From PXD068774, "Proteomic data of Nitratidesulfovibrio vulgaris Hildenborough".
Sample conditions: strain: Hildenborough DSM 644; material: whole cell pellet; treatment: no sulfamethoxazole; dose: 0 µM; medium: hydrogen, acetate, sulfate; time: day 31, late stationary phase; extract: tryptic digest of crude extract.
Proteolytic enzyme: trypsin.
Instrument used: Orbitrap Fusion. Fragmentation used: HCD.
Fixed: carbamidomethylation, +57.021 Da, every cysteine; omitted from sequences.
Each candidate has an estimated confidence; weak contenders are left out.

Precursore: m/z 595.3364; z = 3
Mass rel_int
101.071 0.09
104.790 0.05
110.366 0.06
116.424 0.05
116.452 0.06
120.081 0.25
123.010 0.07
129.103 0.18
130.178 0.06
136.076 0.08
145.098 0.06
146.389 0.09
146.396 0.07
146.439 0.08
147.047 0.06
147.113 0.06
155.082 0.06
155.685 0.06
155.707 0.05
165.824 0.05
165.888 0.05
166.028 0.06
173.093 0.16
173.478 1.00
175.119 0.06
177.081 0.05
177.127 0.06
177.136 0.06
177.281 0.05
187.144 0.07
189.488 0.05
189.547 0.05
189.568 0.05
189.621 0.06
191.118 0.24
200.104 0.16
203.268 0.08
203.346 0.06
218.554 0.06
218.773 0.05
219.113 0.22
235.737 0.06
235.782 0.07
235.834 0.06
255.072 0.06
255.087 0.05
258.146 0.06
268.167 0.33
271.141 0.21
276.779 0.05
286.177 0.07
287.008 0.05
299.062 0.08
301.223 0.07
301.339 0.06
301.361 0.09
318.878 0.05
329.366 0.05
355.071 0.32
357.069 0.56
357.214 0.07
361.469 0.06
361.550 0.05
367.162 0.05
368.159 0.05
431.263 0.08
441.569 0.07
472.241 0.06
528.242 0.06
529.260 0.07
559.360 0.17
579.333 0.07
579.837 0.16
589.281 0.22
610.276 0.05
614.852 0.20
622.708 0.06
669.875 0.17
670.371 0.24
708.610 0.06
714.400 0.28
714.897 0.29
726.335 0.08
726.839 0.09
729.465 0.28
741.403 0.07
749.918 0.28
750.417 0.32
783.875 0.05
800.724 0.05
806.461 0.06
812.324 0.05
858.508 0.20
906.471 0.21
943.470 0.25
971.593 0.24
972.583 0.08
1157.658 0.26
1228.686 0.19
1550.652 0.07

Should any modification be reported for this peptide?
No, none to report.

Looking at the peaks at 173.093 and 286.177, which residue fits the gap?
The match is leucine or isoleucine (L/I): gap 113.084, residue mass 113.084.

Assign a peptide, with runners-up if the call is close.
1. ATIAAQAGEIEGLKGQVK (prob. 99%)

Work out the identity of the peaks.
imm Q = 101.07, y1-H2O = 129.10, a2 = 145.10, y1 = 147.11, b2-H2O = 155.08, b2 = 173.09, b3-H2O = 268.17, int AAQ = 271.14, b3 = 286.18, b4 = 357.21, y4 = 431.26, y5 = 559.36, y11++ = 579.33, y12++ = 614.85, y13-H2O++ = 669.88, y13-NH3++ = 670.37, y14++ = 714.40, y14++ isotope = 714.90, y7 = 729.47, y15-NH3++ = 741.40, y15++ = 749.92, y15++ isotope = 750.42, y16++ = 806.46, y8 = 858.51, y9 = 971.59, y11 = 1157.66, y12 = 1228.69

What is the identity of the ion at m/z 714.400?
The ion y14++ gives the peak at m/z 714.400; it corresponds to the last 14 residues (AQAGEIEGLKGQVK), charge 2+.

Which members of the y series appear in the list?
y1, y4, y5, y7, y8, y9, y11, y12, y14, y15 and y16.

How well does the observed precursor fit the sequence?
Calculation gives m/z 595.3353, hence an error of +1.9 ppm.